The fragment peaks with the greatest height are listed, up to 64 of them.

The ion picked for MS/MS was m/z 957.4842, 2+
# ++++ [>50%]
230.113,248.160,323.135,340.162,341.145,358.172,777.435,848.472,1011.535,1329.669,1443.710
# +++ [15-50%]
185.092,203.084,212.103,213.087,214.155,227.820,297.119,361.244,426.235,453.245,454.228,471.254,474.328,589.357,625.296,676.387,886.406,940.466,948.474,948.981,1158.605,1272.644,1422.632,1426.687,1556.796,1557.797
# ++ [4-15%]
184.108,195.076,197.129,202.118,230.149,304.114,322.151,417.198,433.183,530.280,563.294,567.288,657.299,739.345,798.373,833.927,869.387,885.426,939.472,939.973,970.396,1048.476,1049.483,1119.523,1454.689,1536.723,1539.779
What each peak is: y13 1443.710 | b3-NH3 341.145 | y8 848.472 | y2 248.160 | y9 1011.535 | y12 1329.669 | b3-H2O 340.162 | b3 358.172 | y7 777.435 | b2 230.113 | y10 1158.605 | p-H2O²⁺ iso1 948.981 | y6 676.387 | y4 474.328 | b2-H2O 212.103 | y3 361.244 | y13-NH3 1426.687 | y14 iso1 1557.797 | y14 1556.796 | b8-NH3 886.406 | p-H2O²⁺ 948.474 | y5 589.357 | b4-NH3 454.228 | b4-H2O 453.245 | y11 1272.644 | b13-H2O 1422.632 | b4 471.254 | b6-NH3 625.296 | b2-NH3 213.087 | y2-H2O 230.149 | a2 202.118 | b5-H2O 567.288 | b8-H2O 885.426 | y14-NH3 1539.779 | internal TSDL 417.198 | internal NGNF 433.183 | b9-H2O iso1 1049.483 | internal TSD 304.114 | b9-H2O 1048.476 | b10-H2O 1119.523 | y15-H2O²⁺ 833.927
Candidate: QTQINGNFYATSDLITK (99%)
Modified residues: none
Calculated mass: 1912.9531 Da
Error: +0.4 ppm
Explained intensity: 76%
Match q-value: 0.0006
Neutral mass: 1912.954 Da
Stretches of unproven order: Q1-T2, T16-K17

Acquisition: Protease used: trypsin. Instrument = Orbitrap Exploris 240.